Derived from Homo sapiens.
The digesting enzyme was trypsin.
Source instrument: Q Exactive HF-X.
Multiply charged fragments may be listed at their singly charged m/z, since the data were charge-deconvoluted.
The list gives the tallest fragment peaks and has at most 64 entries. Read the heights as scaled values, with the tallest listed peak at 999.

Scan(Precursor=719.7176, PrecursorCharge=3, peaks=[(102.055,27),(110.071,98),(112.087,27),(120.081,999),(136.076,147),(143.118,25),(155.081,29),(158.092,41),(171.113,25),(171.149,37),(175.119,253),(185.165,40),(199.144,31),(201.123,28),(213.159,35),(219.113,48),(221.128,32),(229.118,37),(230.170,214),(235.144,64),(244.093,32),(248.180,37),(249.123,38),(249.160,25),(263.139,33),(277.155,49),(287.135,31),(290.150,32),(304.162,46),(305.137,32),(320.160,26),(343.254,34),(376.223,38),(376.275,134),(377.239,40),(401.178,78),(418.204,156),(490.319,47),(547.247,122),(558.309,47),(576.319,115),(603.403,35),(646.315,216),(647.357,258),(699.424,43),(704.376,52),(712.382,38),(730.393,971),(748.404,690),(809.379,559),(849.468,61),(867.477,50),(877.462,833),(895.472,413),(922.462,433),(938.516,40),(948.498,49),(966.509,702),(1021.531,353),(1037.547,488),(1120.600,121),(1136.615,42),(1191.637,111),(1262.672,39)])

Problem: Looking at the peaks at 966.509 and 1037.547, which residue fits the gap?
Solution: They sit 71.038 apart, and that matches alanine (A) (residue mass 71.037).

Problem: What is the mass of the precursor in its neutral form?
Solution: M = (m/z − 1.00728) × 3 = 2156.131 Da.

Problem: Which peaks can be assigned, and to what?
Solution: 175.119: y1 | 304.162: y2 | 418.204: y3 | 547.247: y4 | 646.315: y5 | 809.379: y6 | 922.462: y7 | 1021.531: y8 | 1120.600: y9 | 1191.637: y10 | 1262.672: y11 | 576.319: b4 | 647.357: b5 | 748.404: b6 | 895.472: b7 | 966.509: b8 | 1037.547: b9 | 1136.615: b10 | 158.092: y1-NH3 | 287.135: y2-NH3 | 401.178: y3-NH3 | 558.309: b4-H2O | 730.393: b6-H2O | 877.462: b7-H2O | 948.498: b8-H2O | 867.477: a7 | 938.516: a8 | 143.118: int AV-CO | 171.113: int AV | 171.149: int VV-CO | 185.165: int VL-CO | 199.144: int VV | 201.123: int VE-CO | 213.159: int VL | 219.113: int FA | 221.128: int TF-CO | 229.118: int VE | 235.144: int YV-CO | 244.093: int EN | 249.123: int TF | 249.160: int LY-CO | 263.139: int YV | 277.155: int LY | 290.150: int FAA | 320.160: int ATF | 376.223: int VLY | 102.055: E immonium | 112.087: R-NH3 immonium | 120.081: F immonium | 136.076: Y immonium | 230.170: cleaved tag

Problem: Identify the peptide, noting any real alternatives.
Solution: {"(tmt)-GSTTATFAAVVLYVENER": "confident, 99%"}

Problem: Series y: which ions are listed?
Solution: y1, y2, y3, y4, y5, y6, y7, y8, y9, y10 and y11.

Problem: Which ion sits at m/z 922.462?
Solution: m/z 922.462 is y7: the last 7 residues (LYVENER), charge 1+.

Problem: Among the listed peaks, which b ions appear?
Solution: b4, b5, b6, b7, b8, b9 and b10.

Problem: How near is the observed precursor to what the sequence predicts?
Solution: The theoretical value, m/z 719.7178, yields a relative error of -0.3 ppm.